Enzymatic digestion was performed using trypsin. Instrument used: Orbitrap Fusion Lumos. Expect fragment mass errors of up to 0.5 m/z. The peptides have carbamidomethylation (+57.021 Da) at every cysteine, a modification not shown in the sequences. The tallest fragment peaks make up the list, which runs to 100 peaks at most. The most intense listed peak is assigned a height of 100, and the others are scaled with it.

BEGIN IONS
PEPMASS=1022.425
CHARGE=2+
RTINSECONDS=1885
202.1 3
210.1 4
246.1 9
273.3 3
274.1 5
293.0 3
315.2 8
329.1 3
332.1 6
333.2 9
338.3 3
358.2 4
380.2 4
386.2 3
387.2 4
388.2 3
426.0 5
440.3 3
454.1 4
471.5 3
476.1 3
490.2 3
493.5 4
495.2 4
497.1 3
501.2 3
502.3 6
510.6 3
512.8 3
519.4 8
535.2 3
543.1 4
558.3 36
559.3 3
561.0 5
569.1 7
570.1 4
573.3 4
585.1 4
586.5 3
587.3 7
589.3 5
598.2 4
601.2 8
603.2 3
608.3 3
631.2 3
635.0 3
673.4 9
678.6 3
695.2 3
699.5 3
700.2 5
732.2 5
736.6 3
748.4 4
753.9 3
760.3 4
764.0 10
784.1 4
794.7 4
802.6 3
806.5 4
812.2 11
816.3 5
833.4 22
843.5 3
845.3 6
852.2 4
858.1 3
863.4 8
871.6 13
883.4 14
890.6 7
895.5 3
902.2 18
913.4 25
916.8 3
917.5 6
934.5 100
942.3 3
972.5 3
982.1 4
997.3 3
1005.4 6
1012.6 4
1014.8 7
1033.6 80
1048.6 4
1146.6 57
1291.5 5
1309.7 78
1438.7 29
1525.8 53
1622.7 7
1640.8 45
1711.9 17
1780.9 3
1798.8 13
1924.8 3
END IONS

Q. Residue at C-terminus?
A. R, that is, arginine.

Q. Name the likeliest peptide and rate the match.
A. MNSADSEYLVTCDGYYR [high, 99%]

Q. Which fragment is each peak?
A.
338.3 → y2
558.3 → y4
673.4 → y5
833.4 → y6
934.5 → y7
1033.6 → y8
1146.6 → y9
1309.7 → y10
1438.7 → y11
1525.8 → y12
1640.8 → y13
1711.9 → y14
1798.8 → y15
246.1 → b2
333.2 → b3
519.4 → b5
1622.7 → y13-H2O
812.2 → y13-H2O++
1780.9 → y15-H2O
315.2 → b3-H2O
386.2 → b4-H2O
387.2 → b4-NH3
502.3 → b5-NH3
589.3 → b6-NH3
559.3 → y4 isotope

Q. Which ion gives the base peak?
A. m/z 934.5: y7, the last 7 residues (TCDGYYR), charge 1+.